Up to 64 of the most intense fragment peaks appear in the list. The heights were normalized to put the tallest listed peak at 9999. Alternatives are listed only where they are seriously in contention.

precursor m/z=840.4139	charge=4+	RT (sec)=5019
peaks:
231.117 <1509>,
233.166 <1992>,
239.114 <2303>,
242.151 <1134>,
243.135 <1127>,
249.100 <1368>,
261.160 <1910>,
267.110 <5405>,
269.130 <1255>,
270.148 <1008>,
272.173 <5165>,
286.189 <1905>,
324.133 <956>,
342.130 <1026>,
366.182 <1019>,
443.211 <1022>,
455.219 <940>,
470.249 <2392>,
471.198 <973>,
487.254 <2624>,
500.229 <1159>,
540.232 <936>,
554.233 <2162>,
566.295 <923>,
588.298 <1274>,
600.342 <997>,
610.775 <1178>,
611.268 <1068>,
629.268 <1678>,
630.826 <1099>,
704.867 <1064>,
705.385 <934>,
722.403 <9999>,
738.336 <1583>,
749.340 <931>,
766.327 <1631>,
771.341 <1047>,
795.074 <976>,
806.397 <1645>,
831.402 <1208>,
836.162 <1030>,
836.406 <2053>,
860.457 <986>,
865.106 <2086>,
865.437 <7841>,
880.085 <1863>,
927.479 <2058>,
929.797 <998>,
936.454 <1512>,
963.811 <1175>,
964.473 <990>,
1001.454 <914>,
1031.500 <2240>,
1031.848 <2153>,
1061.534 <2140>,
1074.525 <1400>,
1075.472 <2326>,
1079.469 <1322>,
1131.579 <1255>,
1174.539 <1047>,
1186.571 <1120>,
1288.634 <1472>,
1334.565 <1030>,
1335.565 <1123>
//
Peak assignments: 239.114 [a2], 243.135 [EI internal], 249.100 [b2-H2O], 267.110 [b2], 324.133 [b3], 342.130 [PDE internal], 455.219 [PDEI internal], 470.249 [y12+++], 471.198 [b4], 554.233 [b10++], 610.775 [b11++], 611.268 [b6-H2O], 629.268 [b6], 704.867 [y12++], 705.385 [y6-NH3], 722.403 [y6], 738.336 [a7], 766.327 [b7], 836.162 [precursor-NH3++++], 836.406 [precursor-NH3++++ 13C], 865.106 [y24+++], 929.797 [y26+++], 1031.500 [y29+++], 1061.534 [y20-NH3++], 1074.525 [y30+++], 1174.539 [b23-H2O++], 1288.634 [y24-NH3++]
Proposed peptide: HEGFTGHPDEIVGATSSLDRVCGRDPGFVFR (90%)
Elemental formula: C146H220N44O46S
Explained intensity: 46%
Cleavages seen: 11 of 30
Measured neutral mass: 3357.626 Da

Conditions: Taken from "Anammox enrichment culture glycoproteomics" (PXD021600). Species in the dataset: Candidatus Kuenenia stuttgartensis and Candidatus Brocadia sapporoensis. The sample: material: enrichment culture biomass. The protease here was trypsin. Fragmentation: HCD; instrument: Q Exactive.